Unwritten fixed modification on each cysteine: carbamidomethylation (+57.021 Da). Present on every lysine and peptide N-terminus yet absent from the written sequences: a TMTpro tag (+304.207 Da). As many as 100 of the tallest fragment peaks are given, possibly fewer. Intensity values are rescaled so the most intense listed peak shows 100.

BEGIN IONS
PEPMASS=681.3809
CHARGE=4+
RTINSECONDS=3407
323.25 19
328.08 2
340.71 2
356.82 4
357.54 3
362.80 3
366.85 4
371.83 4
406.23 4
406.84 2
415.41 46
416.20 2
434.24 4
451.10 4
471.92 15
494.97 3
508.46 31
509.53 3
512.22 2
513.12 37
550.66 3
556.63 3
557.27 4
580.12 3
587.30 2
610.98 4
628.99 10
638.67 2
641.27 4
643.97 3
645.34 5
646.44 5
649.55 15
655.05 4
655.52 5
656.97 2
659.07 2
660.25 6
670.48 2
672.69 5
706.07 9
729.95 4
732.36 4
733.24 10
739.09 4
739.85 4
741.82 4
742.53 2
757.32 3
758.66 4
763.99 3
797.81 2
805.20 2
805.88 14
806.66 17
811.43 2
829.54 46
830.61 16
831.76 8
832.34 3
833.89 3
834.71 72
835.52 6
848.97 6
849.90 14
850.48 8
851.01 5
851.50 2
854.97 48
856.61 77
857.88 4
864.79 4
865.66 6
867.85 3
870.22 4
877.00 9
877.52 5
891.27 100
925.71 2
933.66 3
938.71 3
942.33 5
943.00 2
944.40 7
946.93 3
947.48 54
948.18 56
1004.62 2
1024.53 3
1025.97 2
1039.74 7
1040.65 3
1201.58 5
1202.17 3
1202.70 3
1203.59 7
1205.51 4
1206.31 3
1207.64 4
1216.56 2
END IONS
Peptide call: ESAKPCEAEGILPSHGK
Assignment confidence: confident
Alternative assignments: nothing close
Chemical formula: C100[13C]21H199N25[15N]6O36S
Mass error: +0.1 ppm
Explained intensity: 49%
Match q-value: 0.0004
Source protein: NADH:ubiquinone oxidoreductase core subunit V3 (Ndufv3, Q3U422)
Position in protein: 278-294
Protein's organism: Mus musculus
What each peak is:
  508.46 y2+
  645.34 y3+
  323.25 y3++
  829.54 y5+
  415.41 y5++
  471.92 y6++
  849.90 y13++
  513.12 b4++
  706.07 b7++
  805.88 b9++
  834.71 b10++
  891.27 b11++
  947.48 b12++
  733.24 b15-H2O+++ or b8-NH3++
  509.53 y2+ iso1
  830.61 y5+ iso1

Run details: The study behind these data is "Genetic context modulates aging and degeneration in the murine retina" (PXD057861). Origin (species): Mus musculus. Sample conditions: material: retina; mixed conditions: nine mouse strains at 4, 12 and 18 months, both sexes, plus pooled carrier channel. Protease for the digest: trypsin. Acquisition details: instrument Orbitrap Eclipse, fragmentation CID. The fragment scans are low resolution (about ±0.5 m/z).